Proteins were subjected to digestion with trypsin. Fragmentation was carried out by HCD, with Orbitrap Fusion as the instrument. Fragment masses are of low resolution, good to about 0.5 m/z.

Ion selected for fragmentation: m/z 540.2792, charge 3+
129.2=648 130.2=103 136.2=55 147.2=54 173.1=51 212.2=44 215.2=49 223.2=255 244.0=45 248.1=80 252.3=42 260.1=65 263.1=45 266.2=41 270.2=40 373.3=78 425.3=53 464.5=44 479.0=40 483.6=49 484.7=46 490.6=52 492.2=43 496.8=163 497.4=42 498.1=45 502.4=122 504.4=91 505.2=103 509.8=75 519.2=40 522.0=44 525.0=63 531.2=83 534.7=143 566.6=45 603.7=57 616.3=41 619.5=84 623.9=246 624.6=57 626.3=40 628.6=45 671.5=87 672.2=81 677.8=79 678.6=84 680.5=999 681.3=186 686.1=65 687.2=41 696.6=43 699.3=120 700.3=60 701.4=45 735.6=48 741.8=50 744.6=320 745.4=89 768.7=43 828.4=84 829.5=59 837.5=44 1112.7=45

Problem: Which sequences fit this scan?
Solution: MKLNEIRDNEGATK (99%)

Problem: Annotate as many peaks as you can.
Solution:
- y1 +K, 147.2
- y2 +T, 248.1
- y5 +EGA, 505.2
- y6 +N, 619.5
- y9++ +IRD, 502.4
- y11++ +NE, 623.9
- y12++ +L, 680.5
- y13++ +K, 744.6
- y13+++, 496.8
- b2 +MK, 260.1
- b3 +L, 373.3
- b5 +NE, 616.3
- y1-H2O, 129.2
- y12-H2O++, 671.5
- p-H2O+++, 534.7

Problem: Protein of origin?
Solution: Large ribosomal subunit protein uL15 (rplO, A9W4S1), residues 1 to 14.